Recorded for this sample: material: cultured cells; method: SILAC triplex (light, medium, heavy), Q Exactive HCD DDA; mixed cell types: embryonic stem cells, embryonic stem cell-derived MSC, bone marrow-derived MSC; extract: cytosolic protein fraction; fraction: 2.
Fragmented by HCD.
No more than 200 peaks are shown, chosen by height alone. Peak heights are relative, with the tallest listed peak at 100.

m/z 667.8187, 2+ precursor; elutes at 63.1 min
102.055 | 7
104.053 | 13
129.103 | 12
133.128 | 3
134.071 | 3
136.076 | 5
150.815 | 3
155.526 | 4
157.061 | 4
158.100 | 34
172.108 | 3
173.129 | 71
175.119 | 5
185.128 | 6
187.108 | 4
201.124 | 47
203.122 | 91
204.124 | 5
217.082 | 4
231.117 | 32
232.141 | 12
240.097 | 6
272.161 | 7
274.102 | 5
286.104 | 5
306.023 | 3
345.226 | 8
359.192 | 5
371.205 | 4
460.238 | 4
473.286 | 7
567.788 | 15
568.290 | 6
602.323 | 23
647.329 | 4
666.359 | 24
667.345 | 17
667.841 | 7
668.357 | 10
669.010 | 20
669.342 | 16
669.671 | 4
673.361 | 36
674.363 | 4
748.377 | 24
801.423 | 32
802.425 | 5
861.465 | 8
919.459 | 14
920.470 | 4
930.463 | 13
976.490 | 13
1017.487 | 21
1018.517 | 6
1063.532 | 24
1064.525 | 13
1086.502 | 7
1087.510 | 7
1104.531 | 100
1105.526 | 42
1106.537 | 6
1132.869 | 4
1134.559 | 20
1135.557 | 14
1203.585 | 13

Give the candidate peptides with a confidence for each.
{"MVSSEQAEQLGR": 0.90}

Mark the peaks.
imm. E: 102.055
imm. M: 104.053
y1: 175.119
internal VS: 187.108
a2: 203.122
a2 M+1: 204.124
internal SE: 217.082
b2: 231.117
y2: 232.141
y3: 345.226
y4: 473.286
y5: 602.323
y6: 673.361
y6 M+1: 674.363
y7: 801.423
y7 M+1: 802.425
y8: 930.463
y9: 1017.487
y10-H2O: 1086.502
y10-NH3: 1087.510
y10: 1104.531
y10 M+1: 1105.526
y10 M+2: 1106.537
y11: 1203.585